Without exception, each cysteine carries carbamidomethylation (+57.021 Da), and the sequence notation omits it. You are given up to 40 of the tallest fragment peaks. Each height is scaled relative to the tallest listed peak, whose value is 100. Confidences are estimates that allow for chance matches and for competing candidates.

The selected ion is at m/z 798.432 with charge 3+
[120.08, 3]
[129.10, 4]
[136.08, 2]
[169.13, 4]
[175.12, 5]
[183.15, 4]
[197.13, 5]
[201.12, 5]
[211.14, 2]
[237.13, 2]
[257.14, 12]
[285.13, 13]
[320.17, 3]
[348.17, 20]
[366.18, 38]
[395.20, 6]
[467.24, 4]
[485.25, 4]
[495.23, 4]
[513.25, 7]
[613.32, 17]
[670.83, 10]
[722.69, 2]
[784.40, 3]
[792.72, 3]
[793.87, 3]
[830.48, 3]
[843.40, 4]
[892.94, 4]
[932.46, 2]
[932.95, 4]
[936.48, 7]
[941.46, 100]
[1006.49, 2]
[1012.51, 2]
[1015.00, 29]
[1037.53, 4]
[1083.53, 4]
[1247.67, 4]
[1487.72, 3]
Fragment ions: 936.48: y8+, 201.12: y2-NH3+, 1247.67: y11+, 1037.53: y9+, 129.10: y1-H2O+, 120.08: imm(F), 830.48: b8+, 136.08: imm(Y)
First choice: KLGFDLGVSQTPITPVMLYDAK
Confidence in the match: low
Neutral mass: 2392.274 Da

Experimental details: The specimen is from Fervidobacterium pennivorans DSM 9078. Recorded for this sample: strain: DSM 9078; genome: CP003260. Digestion protease: trypsin. Acquisition instrument: Orbitrap Exploris 480.